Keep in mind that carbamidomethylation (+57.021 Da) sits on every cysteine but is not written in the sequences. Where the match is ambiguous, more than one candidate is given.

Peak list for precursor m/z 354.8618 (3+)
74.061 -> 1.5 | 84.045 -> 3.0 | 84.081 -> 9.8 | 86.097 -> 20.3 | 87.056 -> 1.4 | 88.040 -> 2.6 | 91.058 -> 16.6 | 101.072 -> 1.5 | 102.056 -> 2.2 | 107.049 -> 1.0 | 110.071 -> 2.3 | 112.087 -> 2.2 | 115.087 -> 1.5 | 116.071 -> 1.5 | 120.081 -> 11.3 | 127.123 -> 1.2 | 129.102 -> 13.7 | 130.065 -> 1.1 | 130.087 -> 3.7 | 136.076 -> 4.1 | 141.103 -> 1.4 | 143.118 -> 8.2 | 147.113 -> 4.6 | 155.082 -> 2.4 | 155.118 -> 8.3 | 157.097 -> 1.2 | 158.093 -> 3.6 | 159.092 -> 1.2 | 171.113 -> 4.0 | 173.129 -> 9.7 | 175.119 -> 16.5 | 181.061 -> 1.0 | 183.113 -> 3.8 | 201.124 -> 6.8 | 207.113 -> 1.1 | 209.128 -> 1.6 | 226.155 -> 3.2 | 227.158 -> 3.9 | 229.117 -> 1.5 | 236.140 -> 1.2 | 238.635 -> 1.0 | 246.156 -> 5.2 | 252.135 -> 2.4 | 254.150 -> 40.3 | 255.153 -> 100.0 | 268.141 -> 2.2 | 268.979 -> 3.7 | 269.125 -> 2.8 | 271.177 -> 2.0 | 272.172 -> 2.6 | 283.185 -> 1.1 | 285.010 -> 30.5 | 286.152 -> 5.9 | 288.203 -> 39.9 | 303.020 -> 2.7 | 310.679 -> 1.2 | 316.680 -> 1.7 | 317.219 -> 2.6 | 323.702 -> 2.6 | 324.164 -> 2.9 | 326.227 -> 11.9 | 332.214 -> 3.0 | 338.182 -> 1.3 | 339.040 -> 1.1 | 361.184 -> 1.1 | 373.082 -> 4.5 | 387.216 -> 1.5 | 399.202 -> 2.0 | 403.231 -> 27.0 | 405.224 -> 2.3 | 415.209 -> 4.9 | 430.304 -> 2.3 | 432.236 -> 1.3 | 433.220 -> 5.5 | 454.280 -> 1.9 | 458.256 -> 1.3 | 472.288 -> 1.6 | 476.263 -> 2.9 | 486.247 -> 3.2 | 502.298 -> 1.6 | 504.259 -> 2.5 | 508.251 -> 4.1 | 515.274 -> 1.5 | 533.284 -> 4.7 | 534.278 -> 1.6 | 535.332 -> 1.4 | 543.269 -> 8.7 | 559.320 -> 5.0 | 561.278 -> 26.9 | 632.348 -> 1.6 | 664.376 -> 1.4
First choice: ERFAGVDIR, 99%
Modifications: none | Elemental formula: C46H75N15O14 | Mass error: +1.7 ppm | Matched intensity: 36% | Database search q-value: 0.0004 | From protein: Small ribosomal subunit protein uS9 (RPS16, P62249) | Organism: Homo sapiens | Neutral mass: 1061.564 Da
What each peak is: y1 175.119, y2 288.203, y3 403.231, y4 502.298, y5 559.320, b2 286.152, b3 433.220, b4 504.259, b5 561.278, y1-NH3 158.093, y2-NH3 271.177, b2-H2O 268.141, b2-NH3 269.125, b3-H2O 415.209, b4-H2O 486.247, b5-H2O 543.269, a1 102.056, a3 405.224, a4 476.263, a5 533.284, int. RFAG 432.236, imm(E-H2O) 84.045, imm(L/I) 86.097, imm(D) 88.040, imm(R-NH3) 112.087, imm(F) 120.081

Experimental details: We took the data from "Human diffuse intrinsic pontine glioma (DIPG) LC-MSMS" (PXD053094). Taxonomy: Homo sapiens. Whole-cell lysates of DIPG cells immunoprecipitated with anti-Flag affinity gel, eluates run on SDS-PAGE, Coomassie-stained bands excised, in-gel digested and analysed by LC-MS/MS on a Q Exactive HF; database search against human UniProt at 1% FDR. Sample details: material: anti-Flag immunoprecipitate from whole-cell lysate; extract: Flag affinity pull-down, SDS-PAGE gel bands. Enzyme used for proteolysis: trypsin. Data were collected with HCD fragmentation on Q Exactive HF.